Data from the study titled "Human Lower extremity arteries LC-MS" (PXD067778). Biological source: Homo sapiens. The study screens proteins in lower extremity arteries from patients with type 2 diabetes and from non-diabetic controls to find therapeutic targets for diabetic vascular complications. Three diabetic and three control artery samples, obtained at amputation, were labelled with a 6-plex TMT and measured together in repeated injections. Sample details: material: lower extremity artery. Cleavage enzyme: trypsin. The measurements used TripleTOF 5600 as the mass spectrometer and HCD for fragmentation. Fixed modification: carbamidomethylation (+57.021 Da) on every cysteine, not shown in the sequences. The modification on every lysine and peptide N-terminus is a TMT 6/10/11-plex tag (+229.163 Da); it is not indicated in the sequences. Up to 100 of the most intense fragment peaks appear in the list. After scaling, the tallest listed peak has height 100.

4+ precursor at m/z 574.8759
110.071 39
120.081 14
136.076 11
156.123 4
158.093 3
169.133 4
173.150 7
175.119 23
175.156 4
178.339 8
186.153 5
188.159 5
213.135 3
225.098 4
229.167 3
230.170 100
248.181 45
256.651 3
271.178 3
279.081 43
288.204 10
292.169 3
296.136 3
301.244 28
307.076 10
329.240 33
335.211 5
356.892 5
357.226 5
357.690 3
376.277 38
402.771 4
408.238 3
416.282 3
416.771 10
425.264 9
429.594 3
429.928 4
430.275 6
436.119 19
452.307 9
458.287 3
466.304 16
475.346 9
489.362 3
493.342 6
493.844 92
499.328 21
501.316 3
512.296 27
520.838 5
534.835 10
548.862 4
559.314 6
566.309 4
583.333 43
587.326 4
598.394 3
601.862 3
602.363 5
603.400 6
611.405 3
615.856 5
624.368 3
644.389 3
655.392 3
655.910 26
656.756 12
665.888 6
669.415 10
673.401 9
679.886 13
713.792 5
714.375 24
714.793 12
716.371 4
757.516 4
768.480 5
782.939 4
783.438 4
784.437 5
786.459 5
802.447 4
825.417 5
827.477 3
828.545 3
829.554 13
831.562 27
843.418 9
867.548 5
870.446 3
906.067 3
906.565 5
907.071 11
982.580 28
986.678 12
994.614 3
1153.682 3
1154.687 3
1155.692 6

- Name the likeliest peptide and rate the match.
  VPVKDVVDPGKVK
Probability correct: 99%
Also possible: none

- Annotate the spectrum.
  y1 +K = 376.277 | y2 +V = 475.346 | y5 +PGK = 986.678 | y5 2+ = 493.844 | y12 3+ = 656.756 | b1 +V = 329.240 | b5 2+ = 499.328 | b6 2+ +V = 548.862 | b7 2+ +V = 598.394 | b8 2+ +D = 655.910 | a1 = 301.244 | int(PVKD) = 669.415 | int(PVKDV) = 768.480 | int(PVKDVV) = 867.548 | cleaved tag = 230.170

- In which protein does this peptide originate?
  Filamin-C (FLNC, Q14315), residues 1435 to 1447.

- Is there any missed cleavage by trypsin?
  2 found, after K4 and K11.

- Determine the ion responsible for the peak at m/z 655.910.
  m/z 655.910, ion b8 2+, the first 8 residues (VPVKDVVD), charge 2+.

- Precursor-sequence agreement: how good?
  Error +1.9 ppm vs. calculated m/z 574.8748.